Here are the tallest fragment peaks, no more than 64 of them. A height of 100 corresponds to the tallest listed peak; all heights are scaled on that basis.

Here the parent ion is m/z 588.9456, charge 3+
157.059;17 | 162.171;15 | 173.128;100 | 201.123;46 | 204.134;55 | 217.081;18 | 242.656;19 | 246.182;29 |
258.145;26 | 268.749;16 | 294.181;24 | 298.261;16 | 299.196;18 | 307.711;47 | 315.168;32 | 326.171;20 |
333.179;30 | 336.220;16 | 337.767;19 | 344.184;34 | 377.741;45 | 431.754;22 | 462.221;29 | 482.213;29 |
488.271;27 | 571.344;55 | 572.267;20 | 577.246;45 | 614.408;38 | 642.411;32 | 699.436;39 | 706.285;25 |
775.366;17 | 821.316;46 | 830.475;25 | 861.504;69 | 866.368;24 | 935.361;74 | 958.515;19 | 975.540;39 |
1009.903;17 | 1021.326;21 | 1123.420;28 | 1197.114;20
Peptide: KRFPLGMNDEDEEGK (0.99)
Chemical formula: C74H117N21O27S
Calculated mass: 1763.8148 Da
Matched intensity: 33%
Backbone bonds with an ion: 9 of 14
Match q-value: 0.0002
Precursor neutral mass: 1763.815 Da
Residues whose order the peaks leave open: K1-L5, G14-K15
Fragment matches: 935.361 (y8) | 204.134 (y2) | 821.316 (y7) | 577.246 (y5) | 699.436 (b6) | 642.411 (b5) | 315.168 (y3-H2O) | 333.179 (y3) | 462.221 (y4) | 1123.420 (y10) | 830.475 (b7) | 706.285 (y6)

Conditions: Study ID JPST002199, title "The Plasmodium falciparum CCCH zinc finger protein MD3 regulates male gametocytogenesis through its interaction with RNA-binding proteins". Recorded for this sample: organism: Plasmodium falciparum. Proteins were digested with trypsin. Fragmentation mode: HCD.